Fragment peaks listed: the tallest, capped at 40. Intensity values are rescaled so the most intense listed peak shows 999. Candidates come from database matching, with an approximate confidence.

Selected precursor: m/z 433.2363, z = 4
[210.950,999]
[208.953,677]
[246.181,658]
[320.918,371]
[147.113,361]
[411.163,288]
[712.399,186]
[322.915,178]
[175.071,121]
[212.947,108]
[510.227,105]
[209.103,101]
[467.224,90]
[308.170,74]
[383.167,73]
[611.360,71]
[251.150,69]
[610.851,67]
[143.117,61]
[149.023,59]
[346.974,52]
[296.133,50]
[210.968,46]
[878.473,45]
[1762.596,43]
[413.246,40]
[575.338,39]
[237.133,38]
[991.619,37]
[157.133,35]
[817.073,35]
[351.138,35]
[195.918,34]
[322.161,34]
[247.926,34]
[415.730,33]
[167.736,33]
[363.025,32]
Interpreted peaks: 147.113 -> y(1) +K | 246.181 -> y(2) +V | 575.338 -> y(5) +ITD | 712.399 -> y(6) +H | 413.246 -> y(7) 2+ +L | 610.851 -> y(12) 2+ | 411.163 -> b(4) | 510.227 -> b(5) +V | 175.071 -> a(2) | 383.167 -> a(4) | 296.133 -> int. SAH | 308.170 -> int. AHV | 467.224 -> int. HITD
Sequence: DSAHVPGGLALHITDVK
Estimated probability: 90%
Modifications: none
Formula: C76H124N22O24
Error: +0.1 ppm
Matched intensity: 40%
Backbone bonds with an ion: 7 of 16
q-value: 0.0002
Protein match: Mediator of RNA polymerase II transcription subunit 14 (rgr-1, Q03570)
Protein's organism: Caenorhabditis elegans

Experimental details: Species sampled: Caenorhabditis elegans. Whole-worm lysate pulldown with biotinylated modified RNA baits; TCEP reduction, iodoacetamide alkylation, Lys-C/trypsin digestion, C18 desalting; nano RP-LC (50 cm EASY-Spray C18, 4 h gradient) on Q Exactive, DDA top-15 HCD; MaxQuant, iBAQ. Sample details: material: whole worm lysate, RNA bait pulldown; time: gravid adult; medium: NGM plates with E. coli HB101. The digest was prepared with trypsin. MS used: Q Exactive. Peaks come from MaxQuant's processed lists, in which most multiply charged fragments are given as 1+.